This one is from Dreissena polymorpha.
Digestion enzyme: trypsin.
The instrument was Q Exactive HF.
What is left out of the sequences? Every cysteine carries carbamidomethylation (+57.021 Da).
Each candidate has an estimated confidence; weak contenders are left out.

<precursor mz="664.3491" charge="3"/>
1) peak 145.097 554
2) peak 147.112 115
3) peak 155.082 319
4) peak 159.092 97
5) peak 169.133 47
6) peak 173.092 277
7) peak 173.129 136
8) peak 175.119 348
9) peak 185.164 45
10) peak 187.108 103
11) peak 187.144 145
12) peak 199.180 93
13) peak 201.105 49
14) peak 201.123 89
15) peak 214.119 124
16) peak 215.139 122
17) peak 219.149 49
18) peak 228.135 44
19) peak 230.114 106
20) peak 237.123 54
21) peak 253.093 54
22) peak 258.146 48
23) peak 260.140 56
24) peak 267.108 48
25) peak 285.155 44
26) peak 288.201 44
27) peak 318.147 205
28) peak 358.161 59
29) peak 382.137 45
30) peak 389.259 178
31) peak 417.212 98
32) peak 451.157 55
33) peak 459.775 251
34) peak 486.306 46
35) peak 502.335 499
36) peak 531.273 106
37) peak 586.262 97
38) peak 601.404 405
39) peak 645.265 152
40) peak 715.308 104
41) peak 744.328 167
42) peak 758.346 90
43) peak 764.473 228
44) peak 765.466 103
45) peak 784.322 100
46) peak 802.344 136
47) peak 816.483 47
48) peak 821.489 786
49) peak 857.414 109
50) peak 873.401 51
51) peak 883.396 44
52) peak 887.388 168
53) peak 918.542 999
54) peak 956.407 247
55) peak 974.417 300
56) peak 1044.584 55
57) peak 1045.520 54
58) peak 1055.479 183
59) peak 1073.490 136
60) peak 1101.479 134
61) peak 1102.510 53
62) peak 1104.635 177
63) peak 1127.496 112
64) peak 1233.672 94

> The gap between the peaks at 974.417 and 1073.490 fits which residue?
The two peaks differ by 99.073; this matches valine (V), residue mass 99.068.

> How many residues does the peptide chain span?
The peptide has 18 residues.

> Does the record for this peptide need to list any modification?
No, nothing to report.

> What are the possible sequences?
1) TAGYLDHESVPGYVLTIR [0.99]

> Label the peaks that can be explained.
{"y_8": 918.542, "y_7": 821.489, "a_2": 145.097, "y_4": 502.335, "y_5": 601.404, "y_1": 175.119, "b_2-H2O": 155.082, "b_9": 974.417, "b_2": 173.092, "y_8^2+": 459.775, "b_9-H2O": 956.407, "y_6": 764.473, "internal PGY": 318.147, "b_10-H2O": 1055.479, "y_10": 1104.635, "b_8": 887.388, "internal LT-CO": 187.144, "b_10": 1073.490, "internal LT": 215.139, "b_3": 230.114, "internal SV": 187.108, "internal VPGY": 417.212, "y_11": 1233.672, "b_7": 758.346, "internal DH": 253.093, "internal HE": 267.108, "internal DHE": 382.137, "y_2": 288.201}

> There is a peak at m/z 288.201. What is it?
That's y_2 at m/z 288.201, in other words the last 2 residues (IR), charge 1+.

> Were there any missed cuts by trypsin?
None present.